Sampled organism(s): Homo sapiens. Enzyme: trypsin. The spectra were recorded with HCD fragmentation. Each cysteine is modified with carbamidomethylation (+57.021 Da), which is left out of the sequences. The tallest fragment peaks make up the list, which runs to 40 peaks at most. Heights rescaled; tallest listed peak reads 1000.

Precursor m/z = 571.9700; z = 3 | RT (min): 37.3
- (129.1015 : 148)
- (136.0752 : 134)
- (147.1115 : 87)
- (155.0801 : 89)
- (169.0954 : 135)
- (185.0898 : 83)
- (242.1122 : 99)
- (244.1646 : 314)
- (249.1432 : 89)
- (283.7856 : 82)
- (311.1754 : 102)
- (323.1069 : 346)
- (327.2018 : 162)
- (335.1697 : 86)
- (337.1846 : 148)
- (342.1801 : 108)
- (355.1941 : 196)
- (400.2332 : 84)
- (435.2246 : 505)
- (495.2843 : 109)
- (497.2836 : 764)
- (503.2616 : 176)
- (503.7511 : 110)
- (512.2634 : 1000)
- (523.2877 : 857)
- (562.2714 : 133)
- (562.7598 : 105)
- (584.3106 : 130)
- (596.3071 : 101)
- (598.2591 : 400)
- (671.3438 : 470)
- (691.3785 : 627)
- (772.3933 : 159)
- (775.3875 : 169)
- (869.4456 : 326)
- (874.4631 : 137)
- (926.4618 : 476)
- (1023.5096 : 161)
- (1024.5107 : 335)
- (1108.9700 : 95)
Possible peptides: {"PSGLPAPAPGPTSSPGPAR": "almost certain, 99%"}
PTMs: none | Chemical formula: C75H120N22O24 | Monoisotopic mass: 1712.8846 Da | Organism: Homo sapiens | Observed mass: 1712.888 Da | Order not shown by the fragments: P1-S2, P5-A6, P7-A8, G16-R19
Fragment assignments: 400.2332 [y4], 497.2836 [y5 +P], 249.1432 [y5 2+], 584.3106 [y6 +S], 671.3438 [y7 +S], 772.3933 [y8 +T], 869.4456 [y9 +P], 435.2246 [y9 2+], 926.4618 [y10 +G], 1023.5096 [y11 +P], 512.2634 [y11 2+], 596.3071 [y13 2+ +PA], 185.0898 [b2 +PS], 242.1122 [b3 +G], 355.1941 [b4 +L], 523.2877 [b6 +PA], 691.3785 [b8 +PA], 503.2616 [y11-H2O 2+], 503.7511 [y11-NH3 2+], 337.1846 [b4-H2O], 327.2018 [a4], 155.0801 [int. PG], 169.0954 [int. PA]